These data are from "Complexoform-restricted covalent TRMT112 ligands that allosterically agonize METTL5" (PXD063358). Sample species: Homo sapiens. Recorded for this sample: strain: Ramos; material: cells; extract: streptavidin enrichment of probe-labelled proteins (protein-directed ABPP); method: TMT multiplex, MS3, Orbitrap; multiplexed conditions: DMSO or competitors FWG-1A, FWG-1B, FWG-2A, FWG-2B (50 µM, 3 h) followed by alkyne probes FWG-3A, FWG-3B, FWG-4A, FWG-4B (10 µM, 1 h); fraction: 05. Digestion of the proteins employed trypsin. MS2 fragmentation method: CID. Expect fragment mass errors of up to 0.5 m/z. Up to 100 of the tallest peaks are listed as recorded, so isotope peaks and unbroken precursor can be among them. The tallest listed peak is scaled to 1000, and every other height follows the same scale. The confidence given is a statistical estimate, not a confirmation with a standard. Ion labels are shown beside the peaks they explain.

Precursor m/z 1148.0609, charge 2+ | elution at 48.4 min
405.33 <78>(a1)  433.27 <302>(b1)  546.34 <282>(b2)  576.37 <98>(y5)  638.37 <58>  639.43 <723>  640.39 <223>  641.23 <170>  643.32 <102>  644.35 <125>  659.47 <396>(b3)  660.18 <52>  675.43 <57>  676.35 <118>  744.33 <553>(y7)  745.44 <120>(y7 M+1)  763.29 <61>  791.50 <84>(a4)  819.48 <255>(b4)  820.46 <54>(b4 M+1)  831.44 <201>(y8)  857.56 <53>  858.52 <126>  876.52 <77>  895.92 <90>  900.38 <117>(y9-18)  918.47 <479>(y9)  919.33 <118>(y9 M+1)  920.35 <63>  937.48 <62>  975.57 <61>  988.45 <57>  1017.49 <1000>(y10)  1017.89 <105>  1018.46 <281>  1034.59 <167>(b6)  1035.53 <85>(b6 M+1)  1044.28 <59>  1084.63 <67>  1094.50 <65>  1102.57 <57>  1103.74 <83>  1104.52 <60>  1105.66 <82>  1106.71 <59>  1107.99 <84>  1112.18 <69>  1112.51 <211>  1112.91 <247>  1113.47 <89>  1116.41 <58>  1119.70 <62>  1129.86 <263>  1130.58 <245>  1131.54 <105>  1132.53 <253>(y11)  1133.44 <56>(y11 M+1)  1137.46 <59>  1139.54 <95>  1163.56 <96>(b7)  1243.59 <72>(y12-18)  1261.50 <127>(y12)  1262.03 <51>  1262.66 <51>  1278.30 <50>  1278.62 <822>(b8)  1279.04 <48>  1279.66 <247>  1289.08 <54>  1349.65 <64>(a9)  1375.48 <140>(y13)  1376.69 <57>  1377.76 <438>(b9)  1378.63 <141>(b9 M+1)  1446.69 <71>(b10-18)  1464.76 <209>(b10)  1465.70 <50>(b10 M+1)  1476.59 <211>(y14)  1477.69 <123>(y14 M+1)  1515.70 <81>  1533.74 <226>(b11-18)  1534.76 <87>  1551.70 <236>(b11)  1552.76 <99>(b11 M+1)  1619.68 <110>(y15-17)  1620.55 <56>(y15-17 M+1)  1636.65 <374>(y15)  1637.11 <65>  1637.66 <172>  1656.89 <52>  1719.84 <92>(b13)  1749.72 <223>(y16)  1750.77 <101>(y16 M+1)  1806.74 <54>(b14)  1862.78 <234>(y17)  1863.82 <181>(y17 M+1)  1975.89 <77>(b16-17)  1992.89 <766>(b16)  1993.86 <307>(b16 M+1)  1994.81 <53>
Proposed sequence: [+304.2071]-QLLC[+57.0215]TNEDVSSPASADQR (confident)
Chemical formula: C87[13C]7H156N26[15N]2O36S | Calculated monoisotopic mass: 2294.1133 Da | Share of listed intensity explained: 64% | Bond coverage: 14 of 17 | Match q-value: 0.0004 | Measured neutral mass: 2294.107 Da